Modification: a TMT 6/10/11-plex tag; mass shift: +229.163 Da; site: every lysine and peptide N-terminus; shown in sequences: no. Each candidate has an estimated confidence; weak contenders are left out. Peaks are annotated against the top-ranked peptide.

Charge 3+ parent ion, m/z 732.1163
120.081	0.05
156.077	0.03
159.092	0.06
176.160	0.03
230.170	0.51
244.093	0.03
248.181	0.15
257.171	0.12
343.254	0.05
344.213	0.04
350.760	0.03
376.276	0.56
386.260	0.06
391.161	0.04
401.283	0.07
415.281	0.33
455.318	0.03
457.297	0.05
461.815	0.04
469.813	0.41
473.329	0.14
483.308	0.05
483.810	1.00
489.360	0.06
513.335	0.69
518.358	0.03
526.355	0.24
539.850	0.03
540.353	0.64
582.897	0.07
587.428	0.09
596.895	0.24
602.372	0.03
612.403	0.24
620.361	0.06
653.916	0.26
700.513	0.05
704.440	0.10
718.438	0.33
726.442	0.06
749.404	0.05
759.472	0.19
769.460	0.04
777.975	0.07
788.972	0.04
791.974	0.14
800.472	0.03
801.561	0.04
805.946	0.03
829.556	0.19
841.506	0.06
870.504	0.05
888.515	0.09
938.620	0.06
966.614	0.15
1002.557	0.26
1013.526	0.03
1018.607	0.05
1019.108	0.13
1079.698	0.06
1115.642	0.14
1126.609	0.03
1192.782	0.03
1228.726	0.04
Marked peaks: 376.276 y1+ +K, 513.335 y2+ +H, 257.171 y2++, 612.403 y3+ +V, 759.472 y4+ +F, 888.515 y5+ +E, 1002.557 y6+ +N, 1115.642 y7+ +I, 1228.726 y8+ +L, 587.428 b1+ +K, 700.513 b2+ +L, 350.760 b2++, 829.556 b3+ +E, 415.281 b3++, 966.614 b4+ +H, 483.810 b4++, 1079.698 b5+ +L, 540.353 b5++, 1192.782 b6+ +I, 596.895 b6++, 653.916 b7++ +N, 718.438 b8++ +E, 791.974 b9++ +F, 841.506 b10++ +V, 870.504 y5-H2O+, 801.561 a3+, 938.620 a4+, 726.442 p-NH3+++, 244.093 int. NE, 391.161 int. NEF, 120.081 imm F, 230.170 whole tag
Candidate peptides:
* KLEHLINEFVHK [almost certain]
PTMs: only the fixed ones | Matched intensity: 74% | Backbone bonds with an ion: 11 of 11 | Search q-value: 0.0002 | Species: Drosophila melanogaster | Residues the ladder does not order: none

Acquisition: Sample source (organism): Drosophila melanogaster. Experimental condition: run type: fraction series; strain: w1118; material: thorax (skeletal muscle), male; mixed conditions: age 1 week and 8 weeks; fraction: 15. The proteins had been digested by trypsin. Spectra were recorded on Orbitrap Fusion using HCD fragmentation.